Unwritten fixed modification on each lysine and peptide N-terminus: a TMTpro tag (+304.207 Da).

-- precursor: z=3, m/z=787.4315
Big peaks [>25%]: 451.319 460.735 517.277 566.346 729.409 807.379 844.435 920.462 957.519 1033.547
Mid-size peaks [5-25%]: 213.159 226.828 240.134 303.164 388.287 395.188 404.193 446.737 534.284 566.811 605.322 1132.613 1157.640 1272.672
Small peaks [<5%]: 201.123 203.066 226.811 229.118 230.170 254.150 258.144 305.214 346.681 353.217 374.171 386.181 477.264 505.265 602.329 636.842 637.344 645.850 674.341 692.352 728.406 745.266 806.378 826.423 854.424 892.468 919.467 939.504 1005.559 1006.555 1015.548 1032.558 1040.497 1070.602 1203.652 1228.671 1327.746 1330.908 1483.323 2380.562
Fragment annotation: y1 = 451.319, y2 = 566.346, y3 = 729.409, y4 = 844.435, y5 = 957.519, y6 = 1070.602, y7 = 1157.640, y8 = 1228.671, y9 = 1327.746, b2 = 477.264, b3 = 534.284, b4 = 605.322, b5 = 692.352, b6 = 807.379, b7 = 920.462, b8 = 1033.547, b9 = 1132.613, b10 = 1203.652, y4-H2O = 826.423, y5-H2O = 939.504, b5-H2O = 674.341, b11-H2O = 1272.672, a7 = 892.468, internal SL = 201.123, internal SD = 203.066, internal IV = 213.159, internal DI = 229.118, internal VAS-H2O = 240.134, internal VAS = 258.144, internal LLDY = 505.265, intact tag = 305.214
Possible sequences: {"GDGASDIIVASLLDYDK": 0.99}
Mods: only the fixed ones
Molecular formula: C92[13C]14H172N20[15N]4O35
Calculated mass: 2359.2768 Da
Share of listed intensity explained: 67%
Bonds covered: 15 of 16
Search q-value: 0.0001
From protein: Uncharacterized protein (Bd1161, Q6MNS6)
Position in protein: 188-204
Taxon: Bdellovibrio bacteriovorus
Measured neutral mass: 2359.273 Da

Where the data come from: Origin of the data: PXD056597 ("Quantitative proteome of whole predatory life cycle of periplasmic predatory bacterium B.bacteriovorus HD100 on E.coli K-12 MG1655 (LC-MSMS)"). This sample is of Bdellovibrio bacteriovorus HD100 origin. Digestion enzyme: trypsin. MS instrument: Orbitrap Fusion Lumos.